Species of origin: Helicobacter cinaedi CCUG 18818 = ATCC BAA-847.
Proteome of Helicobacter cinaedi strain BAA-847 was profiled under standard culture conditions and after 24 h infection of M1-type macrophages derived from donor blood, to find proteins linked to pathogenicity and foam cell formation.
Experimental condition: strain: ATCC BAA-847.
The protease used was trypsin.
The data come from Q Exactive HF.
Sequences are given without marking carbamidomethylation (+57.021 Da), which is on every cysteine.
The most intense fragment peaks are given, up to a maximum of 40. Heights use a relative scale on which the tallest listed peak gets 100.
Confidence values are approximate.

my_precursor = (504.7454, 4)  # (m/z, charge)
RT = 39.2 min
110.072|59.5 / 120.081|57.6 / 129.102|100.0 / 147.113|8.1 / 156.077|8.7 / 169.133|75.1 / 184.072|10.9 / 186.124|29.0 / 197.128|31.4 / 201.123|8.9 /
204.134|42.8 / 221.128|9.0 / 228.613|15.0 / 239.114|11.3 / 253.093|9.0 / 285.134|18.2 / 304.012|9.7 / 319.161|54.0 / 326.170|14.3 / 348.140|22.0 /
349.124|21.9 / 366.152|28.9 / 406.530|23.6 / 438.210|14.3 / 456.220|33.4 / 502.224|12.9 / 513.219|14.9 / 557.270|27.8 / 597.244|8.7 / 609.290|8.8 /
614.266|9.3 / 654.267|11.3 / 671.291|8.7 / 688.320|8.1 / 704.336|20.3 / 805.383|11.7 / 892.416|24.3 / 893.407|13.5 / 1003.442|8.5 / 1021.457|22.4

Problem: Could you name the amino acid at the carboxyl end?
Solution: That is lysine (K).

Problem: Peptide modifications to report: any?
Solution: Yes. To be listed: deamidation on N16.

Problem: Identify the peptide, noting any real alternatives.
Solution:
1. NNHFTGKPVESTFTHN[Deamidated]GK (confidence 0.99)

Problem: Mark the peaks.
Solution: 110.072 -> imm. H, 120.081 -> imm. F, 129.102 -> y1-H2O, 147.113 -> y1, 169.133 -> PV-CO internal, 186.124 -> y2-H2O, 197.128 -> PV internal, 204.134 -> y2, 228.613 -> y4++, 239.114 -> TH internal, 253.093 -> HN[Deamidated] internal, 285.134 -> HF internal, 319.161 -> y3, 326.170 -> PVE internal, 348.140 -> b3-H2O, 349.124 -> b3-NH3, 366.152 -> b3, 406.530 -> y11+++, 438.210 -> b12+++, 456.220 -> y4, 502.224 -> y9-H2O++, 513.219 -> b4, 557.270 -> y5, 597.244 -> b5-NH3, 609.290 -> y11++, 614.266 -> b5, 654.267 -> b6-NH3, 671.291 -> b6, 704.336 -> y6, 805.383 -> y7, 892.416 -> y8, 1003.442 -> y9-H2O, 1021.457 -> y9